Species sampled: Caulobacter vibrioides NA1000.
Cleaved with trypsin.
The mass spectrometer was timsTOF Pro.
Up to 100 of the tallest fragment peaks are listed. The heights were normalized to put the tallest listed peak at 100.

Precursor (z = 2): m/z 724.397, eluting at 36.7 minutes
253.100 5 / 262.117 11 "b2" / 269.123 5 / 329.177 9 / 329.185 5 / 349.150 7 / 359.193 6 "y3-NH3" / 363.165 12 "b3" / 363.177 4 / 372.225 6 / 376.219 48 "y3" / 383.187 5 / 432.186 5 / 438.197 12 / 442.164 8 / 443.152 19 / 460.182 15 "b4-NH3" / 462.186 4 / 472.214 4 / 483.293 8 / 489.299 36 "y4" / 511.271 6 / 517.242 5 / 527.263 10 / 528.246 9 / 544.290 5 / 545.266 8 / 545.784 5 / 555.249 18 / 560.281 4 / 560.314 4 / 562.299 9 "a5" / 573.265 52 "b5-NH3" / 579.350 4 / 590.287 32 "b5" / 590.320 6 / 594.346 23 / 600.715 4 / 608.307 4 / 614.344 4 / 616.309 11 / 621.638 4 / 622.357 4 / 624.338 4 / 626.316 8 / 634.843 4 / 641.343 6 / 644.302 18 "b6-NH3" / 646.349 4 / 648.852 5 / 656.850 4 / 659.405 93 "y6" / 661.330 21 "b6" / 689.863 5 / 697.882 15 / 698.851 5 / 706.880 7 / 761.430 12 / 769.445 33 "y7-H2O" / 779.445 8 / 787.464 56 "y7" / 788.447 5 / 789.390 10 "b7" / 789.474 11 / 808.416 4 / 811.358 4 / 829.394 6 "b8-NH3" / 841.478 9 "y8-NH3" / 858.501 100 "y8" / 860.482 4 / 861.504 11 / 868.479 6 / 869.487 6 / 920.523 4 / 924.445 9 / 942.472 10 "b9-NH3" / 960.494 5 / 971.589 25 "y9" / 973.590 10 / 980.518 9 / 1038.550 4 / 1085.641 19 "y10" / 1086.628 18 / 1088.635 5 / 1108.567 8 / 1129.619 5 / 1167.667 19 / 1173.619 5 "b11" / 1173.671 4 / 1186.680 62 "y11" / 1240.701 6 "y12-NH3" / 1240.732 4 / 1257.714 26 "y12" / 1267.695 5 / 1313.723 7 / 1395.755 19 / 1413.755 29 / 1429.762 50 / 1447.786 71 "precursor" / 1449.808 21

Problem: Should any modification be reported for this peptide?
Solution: Yes. Mods: oxidation to kynurenine on W1.

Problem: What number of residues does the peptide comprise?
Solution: 13 residues in total.

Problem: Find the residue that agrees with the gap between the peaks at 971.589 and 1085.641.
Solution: Gap: 114.052 | Match: asparagine (N) | Residue mass: 114.043

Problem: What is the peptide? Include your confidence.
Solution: W(kyn)ATNLAQGLITQK, probability 0.90

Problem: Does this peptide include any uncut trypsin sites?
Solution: Missed cleavages: none.

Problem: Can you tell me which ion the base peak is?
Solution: The ion y8 gives the peak at m/z 858.501; it corresponds to the last 8 residues (AQGLITQK), charge 1+.

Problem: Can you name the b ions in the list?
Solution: b2, b3, b5, b6, b7 and b11.

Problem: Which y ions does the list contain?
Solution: y3, y4, y6, y7, y8, y9, y10, y11 and y12.